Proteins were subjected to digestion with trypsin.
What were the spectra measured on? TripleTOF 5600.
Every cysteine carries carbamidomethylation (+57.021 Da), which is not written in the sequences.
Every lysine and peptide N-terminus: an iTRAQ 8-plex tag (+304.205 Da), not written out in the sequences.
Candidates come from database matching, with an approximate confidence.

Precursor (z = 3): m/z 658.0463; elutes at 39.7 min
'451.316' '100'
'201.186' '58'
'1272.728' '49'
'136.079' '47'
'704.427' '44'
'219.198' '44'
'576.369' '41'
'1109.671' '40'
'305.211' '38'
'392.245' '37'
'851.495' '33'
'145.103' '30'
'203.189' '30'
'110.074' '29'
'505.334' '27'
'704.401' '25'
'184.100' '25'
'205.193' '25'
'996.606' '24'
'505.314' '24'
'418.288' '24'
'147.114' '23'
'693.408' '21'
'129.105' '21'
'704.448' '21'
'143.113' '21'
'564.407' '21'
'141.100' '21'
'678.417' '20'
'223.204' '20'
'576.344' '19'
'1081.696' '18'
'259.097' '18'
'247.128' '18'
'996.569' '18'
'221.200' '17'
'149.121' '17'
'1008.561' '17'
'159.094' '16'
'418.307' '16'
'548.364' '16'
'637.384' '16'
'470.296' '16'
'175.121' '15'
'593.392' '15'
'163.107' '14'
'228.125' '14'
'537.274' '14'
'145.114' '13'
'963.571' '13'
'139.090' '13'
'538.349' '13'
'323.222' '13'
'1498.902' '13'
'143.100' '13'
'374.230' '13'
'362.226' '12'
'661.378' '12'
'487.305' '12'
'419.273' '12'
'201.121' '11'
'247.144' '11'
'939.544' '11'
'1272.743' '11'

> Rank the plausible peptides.
- SLAQFISDQNIK (confidence 99%)

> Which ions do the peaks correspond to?
cleaved tag	305.21
b1	392.25
y1	451.32
b2	505.33
a3	548.36
y2	564.41
b3	576.37
b4	704.43
b5	851.50
y6	1008.56

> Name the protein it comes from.
6-phosphofructo-2-kinase domain-containing protein (PFKFB4, A0ABI8AM14), residues 284 to 295.

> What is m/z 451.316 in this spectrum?
What appears at m/z 451.316 is y1, namely the last residue (K), charge 1+.

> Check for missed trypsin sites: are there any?
Zero.